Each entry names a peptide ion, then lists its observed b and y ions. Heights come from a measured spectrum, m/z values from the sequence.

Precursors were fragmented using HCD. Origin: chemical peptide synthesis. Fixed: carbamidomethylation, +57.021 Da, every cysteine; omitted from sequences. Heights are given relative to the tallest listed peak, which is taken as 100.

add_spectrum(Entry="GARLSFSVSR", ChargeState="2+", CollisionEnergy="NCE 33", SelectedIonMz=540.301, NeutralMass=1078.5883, data={129.066: (17, "b2"), 175.119: (100, "y1"), 285.167: (21, "b3"), 448.251: (12, "y4"), 595.320: (16, "y5"), 682.352: (43, "y6"), 719.383: (18, "b7"), 795.436: (32, "y7"), 818.452: (13, "b8"), 905.484: (24, "b9")})

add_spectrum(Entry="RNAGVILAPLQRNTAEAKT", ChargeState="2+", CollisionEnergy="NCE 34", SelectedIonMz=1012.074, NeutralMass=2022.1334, data={248.160: (5, "y2"), 271.151: (6, "b2"), 342.188: (4, "b3"), 399.210: (4, "b4"), 498.278: (7, "b5"), 611.362: (8, "b6"), 645.394: (16, "b12^2+"), 702.415: (4, "b13^2+"), 724.446: (16, "b7"), 795.484: (38, "b8"), 852.979: (37, "b16^2+"), 888.497: (9, "b17^2+"), 952.545: (100, "b18^2+"), 1005.620: (6, "b10"), 1133.679: (9, "b11"), 1228.664: (19, "y11"), 1299.702: (10, "y12"), 1412.786: (9, "y13"), 1525.870: (6, "y14"), 1752.997: (6, "y17"), 1867.040: (6, "y18")})

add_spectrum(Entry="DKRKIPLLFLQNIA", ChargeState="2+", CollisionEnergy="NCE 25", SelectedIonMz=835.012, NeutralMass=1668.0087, data={203.139: (3, "y2"), 558.325: (3, "y5"), 612.895: (6, "b10^2+"), 641.409: (15, "b5"), 676.924: (20, "b11^2+"), 733.946: (50, "b12^2+"), 777.498: (12, "y13^2+"), 790.488: (100, "b13^2+"), 851.546: (3, "b7"), 964.630: (7, "b8"), 1028.614: (6, "y9"), 1111.699: (6, "b9"), 1224.783: (4, "b10"), 1352.841: (3, "b11")})

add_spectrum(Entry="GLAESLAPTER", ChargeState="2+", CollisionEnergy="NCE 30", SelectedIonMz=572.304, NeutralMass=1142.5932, data={171.113: (44, "b2"), 175.119: (7, "y1"), 242.150: (31, "b3"), 304.162: (1, "y2"), 371.193: (8, "b4"), 405.209: (1, "y3"), 458.225: (6, "b5"), 487.251: (1, "y9^2+"), 502.262: (96, "y4"), 571.309: (3, "b6"), 573.299: (100, "y5"), 642.346: (3, "b7"), 686.383: (42, "y6"), 773.415: (100, "y7"), 902.458: (46, "y8"), 973.495: (36, "y9")})

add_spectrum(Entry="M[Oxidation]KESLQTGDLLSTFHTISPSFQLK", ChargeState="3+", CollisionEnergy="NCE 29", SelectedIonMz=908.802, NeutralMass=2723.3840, data={147.113: (38, "y1"), 260.197: (49, "y2"), 268.166: (12, "y4^2+"), 276.138: (73, "b2"), 388.255: (12, "y3"), 405.180: (57, "b3"), 492.212: (15, "b4"), 579.319: (28, "y10^2+"), 605.296: (29, "b5"), 719.409: (55, "y6"), 733.355: (20, "b6"), 746.893: (24, "y13^2+"), 803.435: (13, "y14^2+"), 806.441: (100, "y7"), 834.403: (23, "b7"), 859.977: (21, "y15^2+"), 917.491: (13, "y16^2+"), 919.525: (51, "y8"), 946.002: (39, "y17^2+"), 996.525: (31, "y18^2+"), 1006.451: (22, "b9"), 1020.572: (67, "y9"), 1052.025: (37, "b19^2+"), 1060.555: (32, "y19^2+"), 1095.541: (15, "b20^2+"), 1117.097: (18, "y20^2+"), 1119.535: (14, "b10"), 1157.631: (43, "y10"), 1160.613: (48, "y21^2+"), 1225.134: (32, "y22^2+"), 1233.104: (17, "b22^2+"), 1289.646: (17, "b23^2+"), 1304.700: (15, "y11"), 1492.779: (25, "y13")})

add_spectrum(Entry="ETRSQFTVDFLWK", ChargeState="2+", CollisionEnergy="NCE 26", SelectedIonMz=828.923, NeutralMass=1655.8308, data={147.113: (40, "y1"), 333.192: (73, "y2"), 446.276: (6, "y3"), 532.754: (23, "b9^2+"), 593.345: (59, "y4"), 606.288: (10, "b10^2+"), 708.372: (18, "y5"), 755.870: (21, "b12^2+"), 764.401: (81, "y12^2+"), 949.474: (16, "b8"), 1064.501: (74, "b9"), 1211.569: (32, "b10"), 1324.653: (100, "b11"), 1510.733: (18, "b12")})

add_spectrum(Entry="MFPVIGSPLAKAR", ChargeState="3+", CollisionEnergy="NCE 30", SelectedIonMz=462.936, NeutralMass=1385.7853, data={175.119: (10, "y1"), 223.148: (2, "y4^2+"), 246.156: (6, "y2"), 279.116: (17, "b2"), 279.690: (1, "y5^2+"), 328.216: (36, "y6^2+"), 371.732: (14, "y7^2+"), 374.251: (9, "y3"), 445.288: (23, "y4"), 456.785: (100, "y9^2+"), 506.319: (29, "y10^2+"), 554.846: (46, "y11^2+"), 558.372: (9, "y5"), 588.321: (80, "b5"), 628.380: (3, "y12^2+"), 655.425: (37, "y6"), 742.457: (11, "y7"), 799.478: (64, "y8"), 912.562: (53, "y9"), 1011.631: (8, "y10")})

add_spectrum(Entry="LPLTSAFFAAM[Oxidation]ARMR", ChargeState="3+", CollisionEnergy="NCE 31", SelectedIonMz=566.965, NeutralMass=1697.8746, data={175.119: (8, "y1"), 211.144: (34, "b2"), 324.228: (5, "b3"), 558.776: (9, "y9^2+"), 594.294: (10, "y10^2+"), 637.810: (25, "y11^2+"), 688.334: (100, "y12^2+"), 744.876: (62, "y13^2+"), 793.403: (32, "y14^2+")})

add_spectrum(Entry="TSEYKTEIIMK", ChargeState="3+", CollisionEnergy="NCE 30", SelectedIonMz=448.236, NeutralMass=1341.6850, data={147.113: (76, "y1"), 189.087: (61, "b2"), 278.153: (84, "y2"), 318.130: (5, "b3"), 391.237: (35, "y3"), 431.757: (24, "y7^2+"), 504.321: (25, "y4"), 513.289: (55, "y8^2+"), 577.810: (18, "y9^2+"), 609.288: (5, "b5"), 621.326: (100, "y10^2+"), 633.364: (23, "y5"), 734.412: (95, "y6"), 839.378: (7, "b7"), 862.507: (34, "y7"), 952.462: (7, "b8"), 1025.570: (15, "y8")})

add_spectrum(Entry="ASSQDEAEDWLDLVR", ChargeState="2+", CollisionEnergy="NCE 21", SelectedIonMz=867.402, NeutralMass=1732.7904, data={175.119: (100, "y1"), 274.187: (26, "y2"), 374.167: (20, "b4"), 387.271: (20, "y3"), 489.194: (24, "b5"), 502.298: (76, "y4"), 615.382: (32, "y5"), 618.237: (21, "b6"), 689.274: (20, "b7"), 744.852: (21, "y12^2+"), 788.368: (42, "y13^2+"), 801.462: (35, "y6"), 818.316: (19, "b8"), 916.489: (45, "y7"), 1045.531: (69, "y8"), 1116.568: (74, "y9"), 1245.611: (41, "y10"), 1360.638: (65, "y11")})

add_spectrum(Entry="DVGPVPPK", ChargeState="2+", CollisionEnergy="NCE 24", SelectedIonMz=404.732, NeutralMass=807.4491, data={147.113: (2, "y1"), 215.103: (26, "b2"), 244.166: (4, "y2"), 269.173: (6, "y5^2+"), 272.124: (5, "b3"), 297.684: (8, "y6^2+"), 341.218: (59, "y3"), 347.218: (1, "y7^2+"), 369.177: (2, "b4"), 440.287: (2, "y4"), 468.245: (4, "b5"), 537.340: (9, "y5"), 565.298: (1, "b6"), 594.361: (100, "y6"), 662.351: (1, "b7")})

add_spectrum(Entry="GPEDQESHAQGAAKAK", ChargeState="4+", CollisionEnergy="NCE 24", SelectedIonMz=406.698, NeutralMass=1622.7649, data={147.113: (27, "y1"), 155.081: (86, "b2"), 218.150: (15, "y2"), 244.663: (13, "y5^2+"), 284.124: (17, "b3"), 294.503: (18, "y9^3+"), 323.514: (41, "y10^3+"), 399.151: (13, "b4"), 409.214: (21, "y12^3+"), 417.282: (46, "y4"), 441.251: (32, "y9^2+"), 447.557: (55, "y13^3+"), 476.194: (15, "b9^2+"), 484.767: (100, "y10^2+"), 490.571: (44, "y14^3+"), 522.922: (21, "y15^3+"), 545.341: (47, "y6"), 549.289: (98, "y11^2+"), 568.734: (17, "b11^2+"), 613.318: (34, "y12^2+"), 670.831: (21, "y13^2+")})

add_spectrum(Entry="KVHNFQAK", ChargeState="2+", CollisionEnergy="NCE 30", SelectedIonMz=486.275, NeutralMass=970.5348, data={147.113: (51, "y1"), 228.171: (26, "b2"), 372.693: (5, "y6^2+"), 744.379: (60, "y6"), 825.437: (18, "b7"), 843.447: (100, "y7")})